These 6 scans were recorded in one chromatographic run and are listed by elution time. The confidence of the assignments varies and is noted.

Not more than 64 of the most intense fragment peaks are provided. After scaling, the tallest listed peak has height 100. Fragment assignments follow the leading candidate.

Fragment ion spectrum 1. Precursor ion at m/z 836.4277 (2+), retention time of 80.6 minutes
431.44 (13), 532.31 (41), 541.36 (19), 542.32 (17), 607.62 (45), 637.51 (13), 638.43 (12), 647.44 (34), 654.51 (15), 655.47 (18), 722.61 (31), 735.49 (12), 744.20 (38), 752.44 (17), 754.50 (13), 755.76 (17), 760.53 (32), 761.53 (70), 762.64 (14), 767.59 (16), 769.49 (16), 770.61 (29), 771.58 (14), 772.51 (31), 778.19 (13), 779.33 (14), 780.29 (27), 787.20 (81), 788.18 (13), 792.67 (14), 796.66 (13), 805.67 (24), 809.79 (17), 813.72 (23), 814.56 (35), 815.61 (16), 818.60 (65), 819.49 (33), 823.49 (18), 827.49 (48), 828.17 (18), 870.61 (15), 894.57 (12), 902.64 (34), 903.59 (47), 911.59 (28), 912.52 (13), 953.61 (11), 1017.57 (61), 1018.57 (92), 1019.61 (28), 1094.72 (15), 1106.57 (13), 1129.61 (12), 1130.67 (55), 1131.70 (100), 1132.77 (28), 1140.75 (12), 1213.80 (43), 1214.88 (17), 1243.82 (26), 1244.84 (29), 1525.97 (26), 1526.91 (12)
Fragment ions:
431.44  y5
532.31  y6 +T
647.44  y7 +N[+0.9840]
761.53  y8 +N
903.59  y10 +AA
1018.57  y11 +D
1131.70  y12 +L
1244.84  y13 +I
780.29  y16++ +ANE
541.36  b5
654.51  b6 +L
769.49  b7 +D
911.59  b9 +AA
1140.75  b11 +NN[+0.9840]
1525.97  b16
637.51  b6-NH3
752.44  b7-NH3
823.49  b8-NH3
894.57  b9-NH3
827.49  prec-H2O++
762.64  y8 isotope
912.52  b9 isotope
1019.61  y11 isotope
1132.77  y12 isotope
1526.91  b16 isotope
Assignment: LANEILDAANN[+0.9840]TGGAVK
P(correct): 0.90
Formula: C70H118N20O27 | Organism: Staphylococcus aureus | Order taken from the database: A2-E4, G13-V16

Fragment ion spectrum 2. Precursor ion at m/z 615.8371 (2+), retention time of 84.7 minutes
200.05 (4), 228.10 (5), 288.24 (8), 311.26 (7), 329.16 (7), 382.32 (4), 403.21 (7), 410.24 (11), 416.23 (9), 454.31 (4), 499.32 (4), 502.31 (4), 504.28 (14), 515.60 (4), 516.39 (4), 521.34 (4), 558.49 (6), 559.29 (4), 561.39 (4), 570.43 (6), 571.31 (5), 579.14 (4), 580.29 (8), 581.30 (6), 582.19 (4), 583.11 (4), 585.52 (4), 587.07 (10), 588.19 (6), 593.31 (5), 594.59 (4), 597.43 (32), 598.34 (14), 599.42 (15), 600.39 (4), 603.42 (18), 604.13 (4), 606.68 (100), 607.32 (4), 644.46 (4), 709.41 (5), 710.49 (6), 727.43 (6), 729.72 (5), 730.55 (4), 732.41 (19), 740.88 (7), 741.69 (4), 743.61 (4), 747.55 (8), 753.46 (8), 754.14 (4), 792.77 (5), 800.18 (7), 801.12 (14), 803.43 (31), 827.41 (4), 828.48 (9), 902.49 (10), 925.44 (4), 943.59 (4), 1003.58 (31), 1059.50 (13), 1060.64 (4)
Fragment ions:
288.24  y2 +LR
403.21  y3 +D
504.28  y4 +T
603.42  y5 +V
732.41  y6 +E
803.43  y7 +A
902.49  y8 +V
1003.58  y9 +T
502.31  y9++
228.10  b2 +[+57.0215]-GL
329.16  b3 +T
499.32  b5 +VA
727.43  b7 +EV
828.48  b8 +T
943.59  b9 +D
311.26  b3-H2O
410.24  b4-H2O
709.41  b7-H2O
925.44  b9-H2O
200.05  a2
606.68  prec-H2O++
Assignment: [+57.0215]-GLTVAEVTDLR
P(correct): 0.65

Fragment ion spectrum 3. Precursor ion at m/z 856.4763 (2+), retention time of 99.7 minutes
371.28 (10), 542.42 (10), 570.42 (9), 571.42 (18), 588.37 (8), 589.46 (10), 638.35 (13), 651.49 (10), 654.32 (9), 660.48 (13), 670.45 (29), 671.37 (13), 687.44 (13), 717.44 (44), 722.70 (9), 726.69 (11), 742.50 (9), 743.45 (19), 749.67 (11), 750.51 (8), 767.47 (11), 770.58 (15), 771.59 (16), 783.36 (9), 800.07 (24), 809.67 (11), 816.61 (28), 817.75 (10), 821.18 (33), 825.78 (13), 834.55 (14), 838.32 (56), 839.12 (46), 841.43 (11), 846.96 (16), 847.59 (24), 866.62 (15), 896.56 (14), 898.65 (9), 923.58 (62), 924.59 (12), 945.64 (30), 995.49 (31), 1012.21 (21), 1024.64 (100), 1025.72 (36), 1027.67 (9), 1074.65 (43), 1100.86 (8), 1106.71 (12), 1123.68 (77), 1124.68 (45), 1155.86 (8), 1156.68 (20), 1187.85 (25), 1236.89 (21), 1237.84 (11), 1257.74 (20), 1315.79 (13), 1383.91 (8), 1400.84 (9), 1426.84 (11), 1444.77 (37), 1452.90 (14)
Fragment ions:
589.46  y5
660.48  y6 +A
717.44  y7 +G
816.61  y8 +V
945.64  y9 +E
1074.65  y10 +E
1187.85  y11 +L
1315.79  y12 +Q
1444.77  y13 +E
638.35  b5
767.47  b6 +E
896.56  b7 +E
995.49  b8 +V
1123.68  b10 +GA
1452.90  b13 +TVE
371.28  y3-H2O
571.42  y5-H2O
1426.84  y13-H2O
1106.71  b10-NH3
847.59  prec-H2O++
817.75  y8 isotope
1124.68  b10 isotope
Assignment: [+26.0157]-LKEQLEEVGATVEIK
P(correct): 0.40
Lower-ranked matches: [+26.0157]-LKEQLEEVGATVELK (0.40)
Leucine and isoleucine cannot be told apart here.

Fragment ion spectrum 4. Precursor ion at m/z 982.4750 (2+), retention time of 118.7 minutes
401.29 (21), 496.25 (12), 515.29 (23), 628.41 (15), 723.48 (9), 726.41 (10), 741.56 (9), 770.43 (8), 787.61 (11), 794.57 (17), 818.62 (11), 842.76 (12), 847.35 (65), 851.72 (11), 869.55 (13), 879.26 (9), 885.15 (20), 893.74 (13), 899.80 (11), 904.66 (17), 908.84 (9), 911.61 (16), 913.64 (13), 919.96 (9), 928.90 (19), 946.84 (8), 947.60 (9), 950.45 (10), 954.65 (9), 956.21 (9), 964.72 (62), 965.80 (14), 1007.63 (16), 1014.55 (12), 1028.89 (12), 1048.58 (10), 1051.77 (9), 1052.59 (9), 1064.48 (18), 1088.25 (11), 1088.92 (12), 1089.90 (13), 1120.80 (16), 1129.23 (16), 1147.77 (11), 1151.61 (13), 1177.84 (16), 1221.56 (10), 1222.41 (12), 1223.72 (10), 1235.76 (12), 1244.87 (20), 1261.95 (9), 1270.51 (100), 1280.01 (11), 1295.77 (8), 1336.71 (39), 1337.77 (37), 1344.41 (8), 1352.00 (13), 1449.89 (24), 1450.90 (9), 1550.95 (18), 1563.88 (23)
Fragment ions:
401.29  y3 +PER
515.29  y4 +N
628.41  y5 +L
741.56  y6 +I
913.64  y8 +GD
1014.55  y9 +T
1177.84  y10 +Y
1337.77  y11 +C[+57.0215]
869.55  y15++
787.61  b7
950.45  b8 +Y
1051.77  b9 +T
1223.72  b11 +GD
1336.71  b12 +I
1449.89  b13 +L
1563.88  b14 +N
723.48  y6-H2O
496.25  b5-H2O
Assignment: [+26.0157]-ISEGTIC[+57.0215]YTGDILNPER
P(correct): 0.85
Organism: Staphylococcus aureus | Order taken from the database: I1-S2, E3-I6, G10-D11, P15-R17

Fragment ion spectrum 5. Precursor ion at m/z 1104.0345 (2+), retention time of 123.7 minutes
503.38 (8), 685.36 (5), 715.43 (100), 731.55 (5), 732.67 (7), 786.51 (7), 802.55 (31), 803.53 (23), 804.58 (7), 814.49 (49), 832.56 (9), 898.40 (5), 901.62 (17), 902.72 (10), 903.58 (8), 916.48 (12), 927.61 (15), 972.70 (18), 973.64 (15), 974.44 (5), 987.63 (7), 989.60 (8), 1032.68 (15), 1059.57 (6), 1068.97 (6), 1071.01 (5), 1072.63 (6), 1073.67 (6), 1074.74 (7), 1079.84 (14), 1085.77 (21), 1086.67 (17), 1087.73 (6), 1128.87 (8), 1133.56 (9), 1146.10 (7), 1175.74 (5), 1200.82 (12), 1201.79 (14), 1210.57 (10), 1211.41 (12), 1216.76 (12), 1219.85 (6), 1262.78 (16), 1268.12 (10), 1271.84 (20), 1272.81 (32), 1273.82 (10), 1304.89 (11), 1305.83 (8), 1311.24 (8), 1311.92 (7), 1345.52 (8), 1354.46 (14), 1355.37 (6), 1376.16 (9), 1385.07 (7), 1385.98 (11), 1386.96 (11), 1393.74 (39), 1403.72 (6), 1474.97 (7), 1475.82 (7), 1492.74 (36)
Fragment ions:
503.38  y5
715.43  y7 +PD
814.49  y8 +V
927.61  y9 +I
1074.74  y10 +F
1175.74  y11 +T
1032.68  b9
1133.56  b10 +T
1393.74  b12 +FI
1492.74  b13 +V
1475.82  b13-NH3
Assignment: [+26.0157]-QLATNEGYETFIVPDDVGGR
P(correct): 0.40

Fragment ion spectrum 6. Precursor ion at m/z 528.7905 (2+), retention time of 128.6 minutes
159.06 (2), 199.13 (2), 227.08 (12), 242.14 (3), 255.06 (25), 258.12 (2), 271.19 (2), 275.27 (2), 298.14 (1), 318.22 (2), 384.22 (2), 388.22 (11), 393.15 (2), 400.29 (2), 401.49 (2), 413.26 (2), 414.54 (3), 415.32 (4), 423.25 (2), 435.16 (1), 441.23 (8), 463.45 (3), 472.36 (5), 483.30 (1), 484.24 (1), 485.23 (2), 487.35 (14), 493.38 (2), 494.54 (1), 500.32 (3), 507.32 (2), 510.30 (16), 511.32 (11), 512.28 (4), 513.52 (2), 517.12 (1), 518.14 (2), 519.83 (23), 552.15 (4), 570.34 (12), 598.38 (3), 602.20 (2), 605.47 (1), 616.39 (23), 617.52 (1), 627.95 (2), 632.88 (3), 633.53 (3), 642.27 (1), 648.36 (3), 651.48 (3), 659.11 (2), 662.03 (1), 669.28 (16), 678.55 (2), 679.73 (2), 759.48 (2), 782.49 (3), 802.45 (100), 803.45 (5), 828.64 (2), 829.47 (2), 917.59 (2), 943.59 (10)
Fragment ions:
275.27  y2 +QK
388.22  y3 +L
487.35  y4 +V
616.39  y5 +E
802.45  y6 +W
917.59  y7 +D
255.06  b2 +[+26.0157]-ID
441.23  b3 +W
570.34  b4 +E
669.28  b5 +V
782.49  b6 +L
258.12  y2-NH3
598.38  y5-H2O
423.25  b3-H2O
651.48  b5-H2O
227.08  a2
413.26  a3
519.83  prec-H2O++
617.52  y5 isotope
803.45  y6 isotope
Assignment: [+26.0157]-IDWEVLQK
P(correct): 0.75

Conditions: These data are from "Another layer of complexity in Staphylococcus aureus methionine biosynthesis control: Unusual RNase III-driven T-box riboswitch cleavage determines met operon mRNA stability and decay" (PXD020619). The sample was obtained from Staphylococcus aureus subsp. aureus str. Newman. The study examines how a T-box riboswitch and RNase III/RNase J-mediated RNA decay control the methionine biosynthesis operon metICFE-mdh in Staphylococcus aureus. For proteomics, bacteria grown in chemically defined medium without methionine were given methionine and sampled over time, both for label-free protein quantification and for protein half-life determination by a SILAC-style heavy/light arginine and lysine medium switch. Cleavage enzyme: trypsin. The technique used to fragment the peptides was CID. Low-resolution MS/MS; allow 0.5 m/z on fragment masses.